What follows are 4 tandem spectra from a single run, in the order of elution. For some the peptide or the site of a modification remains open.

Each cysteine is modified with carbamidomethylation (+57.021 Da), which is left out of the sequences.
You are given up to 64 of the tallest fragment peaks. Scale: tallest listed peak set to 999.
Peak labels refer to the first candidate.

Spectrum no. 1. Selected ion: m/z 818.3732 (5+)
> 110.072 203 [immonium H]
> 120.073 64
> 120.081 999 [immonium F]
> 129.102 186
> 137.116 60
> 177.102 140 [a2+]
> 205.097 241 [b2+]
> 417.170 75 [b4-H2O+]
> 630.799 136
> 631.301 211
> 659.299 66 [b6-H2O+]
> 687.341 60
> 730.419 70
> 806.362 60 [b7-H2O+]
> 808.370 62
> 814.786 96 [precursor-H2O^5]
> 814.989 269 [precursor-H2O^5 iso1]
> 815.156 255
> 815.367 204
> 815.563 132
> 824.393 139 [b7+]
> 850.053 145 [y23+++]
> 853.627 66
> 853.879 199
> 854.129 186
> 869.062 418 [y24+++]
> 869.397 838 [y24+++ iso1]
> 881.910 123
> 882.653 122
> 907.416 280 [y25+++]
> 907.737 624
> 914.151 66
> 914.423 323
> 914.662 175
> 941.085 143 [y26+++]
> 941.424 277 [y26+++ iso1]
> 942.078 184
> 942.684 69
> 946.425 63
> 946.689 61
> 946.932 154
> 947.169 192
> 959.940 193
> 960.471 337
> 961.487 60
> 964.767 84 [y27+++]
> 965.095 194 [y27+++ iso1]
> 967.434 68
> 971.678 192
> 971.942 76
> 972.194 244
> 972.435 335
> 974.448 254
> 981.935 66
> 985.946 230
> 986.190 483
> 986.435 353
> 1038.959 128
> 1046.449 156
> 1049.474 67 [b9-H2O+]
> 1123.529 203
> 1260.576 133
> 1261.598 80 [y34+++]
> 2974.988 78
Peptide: FGTEELFKDEATDGGGDN(deam)KEGEDSSVIHYDDKAIERL
Probability correct: 0.45
Alternatives: FGTEELFKDEATDGGGDNKEGEDSSVIHYDDKAIERL isolated at M+1 (0.15)
Either deamidation, or the instrument picked a heavier isotope.

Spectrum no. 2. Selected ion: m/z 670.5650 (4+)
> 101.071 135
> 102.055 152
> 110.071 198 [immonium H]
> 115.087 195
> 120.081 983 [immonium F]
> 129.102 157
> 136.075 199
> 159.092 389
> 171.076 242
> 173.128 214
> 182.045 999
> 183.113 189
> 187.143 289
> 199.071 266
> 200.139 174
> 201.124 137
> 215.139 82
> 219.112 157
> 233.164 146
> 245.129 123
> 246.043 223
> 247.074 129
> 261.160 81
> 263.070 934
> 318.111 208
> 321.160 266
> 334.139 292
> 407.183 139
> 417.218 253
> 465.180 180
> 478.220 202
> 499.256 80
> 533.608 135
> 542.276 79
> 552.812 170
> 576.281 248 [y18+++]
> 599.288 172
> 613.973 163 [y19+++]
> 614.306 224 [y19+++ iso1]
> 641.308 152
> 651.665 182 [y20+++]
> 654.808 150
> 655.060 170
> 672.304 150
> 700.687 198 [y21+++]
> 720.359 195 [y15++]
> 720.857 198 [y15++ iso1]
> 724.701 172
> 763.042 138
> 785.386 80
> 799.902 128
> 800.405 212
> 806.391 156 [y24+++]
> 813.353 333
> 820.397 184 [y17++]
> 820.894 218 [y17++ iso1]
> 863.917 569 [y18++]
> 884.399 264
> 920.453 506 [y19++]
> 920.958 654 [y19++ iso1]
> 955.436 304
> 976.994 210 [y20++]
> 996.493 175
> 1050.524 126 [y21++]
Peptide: DM(ox)MDAFILSAEKKAAGDSHGGGARLD
Probability correct: 0.75
Alternatives: DMM(ox)DAFILSAEKKAAGDSHGGGARLD (0.15)
Same sequence; the site is what is uncertain.

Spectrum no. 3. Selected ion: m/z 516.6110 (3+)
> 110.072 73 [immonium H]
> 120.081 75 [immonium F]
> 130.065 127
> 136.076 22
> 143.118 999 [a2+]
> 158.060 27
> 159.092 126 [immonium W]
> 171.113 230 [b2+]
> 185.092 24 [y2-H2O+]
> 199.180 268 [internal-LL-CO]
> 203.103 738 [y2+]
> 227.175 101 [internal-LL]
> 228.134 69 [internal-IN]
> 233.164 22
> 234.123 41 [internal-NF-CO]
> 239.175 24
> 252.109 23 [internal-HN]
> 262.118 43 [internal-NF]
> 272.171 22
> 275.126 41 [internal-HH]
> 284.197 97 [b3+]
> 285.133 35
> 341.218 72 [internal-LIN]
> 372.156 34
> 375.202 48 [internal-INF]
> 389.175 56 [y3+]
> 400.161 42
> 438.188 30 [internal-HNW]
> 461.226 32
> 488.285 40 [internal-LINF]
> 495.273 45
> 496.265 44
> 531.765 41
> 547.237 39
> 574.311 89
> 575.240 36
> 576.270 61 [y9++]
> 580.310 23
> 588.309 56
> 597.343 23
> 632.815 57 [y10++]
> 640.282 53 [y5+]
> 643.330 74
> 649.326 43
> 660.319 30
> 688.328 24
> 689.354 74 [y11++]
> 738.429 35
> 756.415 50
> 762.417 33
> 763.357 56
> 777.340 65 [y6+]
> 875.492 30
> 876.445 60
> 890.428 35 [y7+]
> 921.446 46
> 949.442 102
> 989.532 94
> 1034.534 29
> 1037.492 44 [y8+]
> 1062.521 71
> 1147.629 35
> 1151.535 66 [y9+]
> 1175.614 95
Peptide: GLLINFIHHNWPS
Probability correct: 0.99

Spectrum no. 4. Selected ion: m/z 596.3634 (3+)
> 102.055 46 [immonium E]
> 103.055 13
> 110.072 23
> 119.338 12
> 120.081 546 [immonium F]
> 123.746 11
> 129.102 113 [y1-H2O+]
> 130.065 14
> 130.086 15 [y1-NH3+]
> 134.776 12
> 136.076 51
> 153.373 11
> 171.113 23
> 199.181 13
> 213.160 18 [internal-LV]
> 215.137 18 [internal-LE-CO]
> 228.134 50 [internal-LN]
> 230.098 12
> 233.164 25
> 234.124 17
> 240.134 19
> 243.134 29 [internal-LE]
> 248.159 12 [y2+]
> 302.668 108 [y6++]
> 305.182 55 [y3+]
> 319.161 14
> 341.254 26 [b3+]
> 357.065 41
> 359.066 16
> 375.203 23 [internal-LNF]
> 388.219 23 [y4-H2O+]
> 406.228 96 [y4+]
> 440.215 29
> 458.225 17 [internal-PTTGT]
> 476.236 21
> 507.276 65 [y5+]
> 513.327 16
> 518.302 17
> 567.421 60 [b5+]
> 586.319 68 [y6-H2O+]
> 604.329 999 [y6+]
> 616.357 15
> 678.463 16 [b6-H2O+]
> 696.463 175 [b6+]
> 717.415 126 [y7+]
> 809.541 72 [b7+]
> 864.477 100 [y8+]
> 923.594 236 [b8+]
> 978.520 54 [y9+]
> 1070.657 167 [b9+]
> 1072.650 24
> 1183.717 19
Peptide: KLVLLELNFLPTTGTK
Probability correct: 0.99

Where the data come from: Sample species: Homo sapiens. Experimental condition: extract: diGly (K-epsilon-GG) ubiquitin remnant enrichment; method: triplex SILAC (light/medium/heavy), basic reversed-phase fractionation, Q Exactive; silac mix: light DMSO, medium lenalidomide 1 uM, heavy lenalidomide 10 uM; fraction: 3. The method of fragmentation was HCD.